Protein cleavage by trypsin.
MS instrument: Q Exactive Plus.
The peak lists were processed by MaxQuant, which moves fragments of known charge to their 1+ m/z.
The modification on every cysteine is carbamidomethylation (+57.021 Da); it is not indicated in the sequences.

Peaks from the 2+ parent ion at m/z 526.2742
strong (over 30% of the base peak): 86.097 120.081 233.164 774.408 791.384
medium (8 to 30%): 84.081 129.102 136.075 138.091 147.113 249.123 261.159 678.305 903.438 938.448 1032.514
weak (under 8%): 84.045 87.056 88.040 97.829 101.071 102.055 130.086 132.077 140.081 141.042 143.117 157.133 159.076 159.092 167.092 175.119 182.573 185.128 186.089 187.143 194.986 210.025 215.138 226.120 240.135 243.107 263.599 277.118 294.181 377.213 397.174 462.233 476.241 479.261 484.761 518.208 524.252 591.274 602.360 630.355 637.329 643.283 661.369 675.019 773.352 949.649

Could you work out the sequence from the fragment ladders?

For precursor m/z 526.2742 and charge 2+: neutral mass 1050.534 Da.

y series from the C-terminal end, starting value H2O + H+ (19.018):
y1 147.113: +128.095 = K
y 476.241: +329.128 = a gap of unknown composition
y 591.274: +115.033 = D
y 678.305: +87.031 = S
y 938.448: +260.143 = a gap, perhaps F + L/I
Delta (MH+ - last y): 113.09 = L/I

b-ion ladder, read starting at the N-terminus, from a single proton (1.007):
b2 261.159: +260.152 = a gap, perhaps F + L/I
b 791.384: +530.225 = a gap of unknown composition
Difference between MH+ less water and the last b ion: 242.15 = a gap, perhaps E + L/I, or K + N

Given the precursor mass, the b ion at 261.159 and the y ion at 938.448 break bonds that are 147.06 apart: F
Given the precursor mass, the b ion at 261.159 and the y ion at 678.305 break bonds that are 113.08 apart: L/I
Given the precursor mass, the b ion at 791.384 and the y ion at 476.241 break bonds that are 215.08 apart: a gap, perhaps N + T, or Q + S
Given the precursor mass, the b ion at 791.384 and the y ion at 147.113 break bonds that are 114.05 apart: N

Putting the steps together: LFLSD[215.08]NK. This is not a full sequence. L is written for L/I.

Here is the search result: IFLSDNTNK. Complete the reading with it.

215.08 = NT (calculated 215.091)
Calculated mass 1050.535 Da; observed 1050.534 Da.

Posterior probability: 99%
What each peak is:
* 86.097 = imm. L/I
* 120.081 = imm. F
* 233.164 = a2
* 791.384 = b7
* 261.159 = b2
* 678.305 = y6
* 129.102 = y1-H2O
* 84.081 = imm. K-NH3
* 938.448 = y8
* 147.113 = y1
* 130.086 = y1-NH3
* 87.056 = imm. N
* 591.274 = y5
* 476.241 = y4
* 88.040 = imm. D